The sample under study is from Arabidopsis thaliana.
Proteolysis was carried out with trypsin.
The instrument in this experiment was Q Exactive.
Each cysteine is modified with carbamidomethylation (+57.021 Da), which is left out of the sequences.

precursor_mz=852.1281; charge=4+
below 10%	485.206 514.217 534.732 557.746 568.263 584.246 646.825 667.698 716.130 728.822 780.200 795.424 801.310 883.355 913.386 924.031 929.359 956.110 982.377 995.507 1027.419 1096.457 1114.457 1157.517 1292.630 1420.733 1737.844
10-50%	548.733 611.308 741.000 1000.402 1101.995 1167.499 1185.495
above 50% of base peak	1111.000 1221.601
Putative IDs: {"IGEHMSGGSGGGSAPGGGSEGGSDQAPEAEYEEVKK": "90%"}
Modified residues: none | Molecular formula: C138H213N41O58S | Matched intensity: 81% | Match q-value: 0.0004
Annotated peaks: 514.217 = b12^2, 548.733 = b13-18^2, 568.263 = b5, 584.246 = b14-18^2, 611.308 = y10^2, 646.825 = y11^2, 741.000 = y22^3, 795.424 = y6, 883.355 = b22-18^2, 913.386 = b10, 995.507 = y8, 1027.419 = b12, 1096.457 = b13-18, 1101.995 = y22-18^2, 1111.000 = y22^2, 1114.457 = b13, 1167.499 = b14-18, 1185.495 = b14, 1221.601 = y10, 1292.630 = y11